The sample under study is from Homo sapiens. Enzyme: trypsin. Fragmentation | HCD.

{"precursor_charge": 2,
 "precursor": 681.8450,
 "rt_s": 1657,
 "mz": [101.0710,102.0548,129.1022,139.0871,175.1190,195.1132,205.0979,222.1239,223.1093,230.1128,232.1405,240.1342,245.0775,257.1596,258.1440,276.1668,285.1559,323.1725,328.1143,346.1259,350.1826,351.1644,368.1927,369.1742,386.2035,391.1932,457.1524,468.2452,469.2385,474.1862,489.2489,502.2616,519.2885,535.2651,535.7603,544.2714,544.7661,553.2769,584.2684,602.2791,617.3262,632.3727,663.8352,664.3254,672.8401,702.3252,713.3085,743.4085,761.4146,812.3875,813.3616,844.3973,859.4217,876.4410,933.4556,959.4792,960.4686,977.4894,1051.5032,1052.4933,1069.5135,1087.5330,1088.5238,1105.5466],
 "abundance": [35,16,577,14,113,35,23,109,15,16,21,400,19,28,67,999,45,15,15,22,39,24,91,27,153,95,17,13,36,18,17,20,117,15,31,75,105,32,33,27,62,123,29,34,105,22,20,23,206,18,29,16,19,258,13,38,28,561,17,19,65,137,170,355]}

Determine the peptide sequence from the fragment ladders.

For the precursor at m/z 681.8450 in charge state 2+, the neutral mass is 1361.675 Da.

Reading from the C-terminal end, the y series starts at water plus a proton (19.018):
y1 175.1190: +156.1012 = R
y2 276.1668: +101.0478 = T
y3 391.1932: +115.0264 = D
y4 519.2885: +128.0953 = K
y5 632.3727: +113.0842 = L/I
y6 761.4146: +129.0419 = E
y7 876.4410: +115.0264 = D
y8 977.4894: +101.0484 = T
y9 1105.5466: +128.0572 = Q
Subtracting the last y ion from MH+: 257.14 = a gap that may be A + W, or E + K, or R + T (this step gives no order)

b series, N-terminal residue first, counted from a proton (1.007):
b2 258.1440: +257.1367 = a gap that may be E + K, or R + T (this step gives no order)
b3 386.2035: +128.0595 = Q
b5 602.2791: +216.0756 = a gap that may be D + T, or E + S (this step gives no order)
b7 844.3973: +242.1182 = a gap that may be E + L/I, or K + N, or N + Q (this step gives no order)
b9 1087.5330: +243.1357 = a gap that may be D + K, or R + S (this step gives no order)
Remainder from the last b ion to MH+ minus water: 257.14 = a gap that may be E + K, or R + T (this step gives no order)

Result: (257.1367 Da)QTDELKDTR, incomplete where a mass is shown. I and L are not distinguished.

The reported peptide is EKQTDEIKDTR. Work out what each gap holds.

257.1367 Da is EK, whose residues add up to 257.138.
Its calculated mass is 1361.679 Da, and the precursor gives 1361.675.

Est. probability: 99%
Fragment assignments: [(175.12, "y1"), (276.17, "y2"), (391.19, "y3"), (519.29, "y4"), (632.37, "y5"), (761.41, "y6"), (876.44, "y7"), (977.49, "y8"), (489.25, "y8²⁺"), (1105.55, "y9"), (553.28, "y9²⁺"), (617.33, "y10²⁺"), (258.14, "b2"), (386.20, "b3"), (602.28, "b5"), (844.40, "b7"), (1087.53, "b9"), (544.27, "b9²⁺"), (502.26, "y4-NH3"), (743.41, "y6-H2O"), (859.42, "y7-NH3"), (959.48, "y8-H2O"), (960.47, "y8-NH3"), (1088.52, "y9-NH3"), (544.77, "y9-NH3²⁺"), (240.13, "b2-H2O"), (368.19, "b3-H2O"), (369.17, "b3-NH3"), (469.24, "b4-H2O"), (584.27, "b5-H2O"), (713.31, "b6-H2O"), (1069.51, "b9-H2O"), (535.27, "b9-H2O²⁺"), (102.05, "a1"), (672.84, "p-H2O²⁺"), (230.11, "internal QT"), (245.08, "internal DE"), (257.16, "internal KQ"), (328.11, "internal TDE-H2O"), (346.13, "internal TDE"), (474.19, "internal QTDE"), (101.07, "immonium Q")]